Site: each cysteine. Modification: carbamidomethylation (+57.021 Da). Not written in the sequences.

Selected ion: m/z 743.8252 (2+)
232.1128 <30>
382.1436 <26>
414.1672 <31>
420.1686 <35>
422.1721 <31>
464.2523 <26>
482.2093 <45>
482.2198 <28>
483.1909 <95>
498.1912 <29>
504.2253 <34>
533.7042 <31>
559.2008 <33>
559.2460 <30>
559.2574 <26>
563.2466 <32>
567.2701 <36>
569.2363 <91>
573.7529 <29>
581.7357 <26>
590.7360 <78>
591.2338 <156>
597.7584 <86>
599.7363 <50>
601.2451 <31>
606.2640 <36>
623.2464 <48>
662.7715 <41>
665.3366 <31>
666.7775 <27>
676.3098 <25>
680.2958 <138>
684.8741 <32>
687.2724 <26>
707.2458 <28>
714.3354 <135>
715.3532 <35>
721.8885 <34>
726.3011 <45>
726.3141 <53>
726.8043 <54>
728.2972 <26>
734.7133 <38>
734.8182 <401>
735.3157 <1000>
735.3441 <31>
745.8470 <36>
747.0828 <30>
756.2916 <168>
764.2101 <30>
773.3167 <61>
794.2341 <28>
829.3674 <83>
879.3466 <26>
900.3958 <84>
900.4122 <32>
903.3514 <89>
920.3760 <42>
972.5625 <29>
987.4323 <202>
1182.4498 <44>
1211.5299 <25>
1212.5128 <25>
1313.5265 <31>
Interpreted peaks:
- b(4)-H2O, 482.2198
- b(4)-NH3, 483.1909
- b(9)-NH3^2, 533.7042
- y(5), 567.2701
- b(5)-H2O, 569.2363
- b(10)-H2O^2, 590.7360
- b(10)-NH3^2, 591.2338
- y(11)-NH3^2, 597.7584
- b(10)^2, 599.7363
- y(11)^2, 606.2640
- y(6), 714.3354
- parent-H2O^2, 734.8182
- parent-NH3^2, 735.3157
- b(7)-NH3, 756.2916
- b(7), 773.3167
- y(7), 829.3674
- y(8), 900.4122
- b(8)-NH3, 903.3514
- b(8), 920.3760
- y(9), 987.4323
- y(11), 1211.5299
First choice: QFSHSADFYDAAK, 0.99
Modifications: none | Precursor mass error: -11.2 ppm | Intensity explained: 65% | Bond coverage: 7 of 12 | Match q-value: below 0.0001 | Precursor neutral mass: 1485.636 Da

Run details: Recorded for this sample: organism: Macaca fascicularis; material: sperm. The digest was prepared with trypsin. Instrument for these spectra: timsTOF Pro.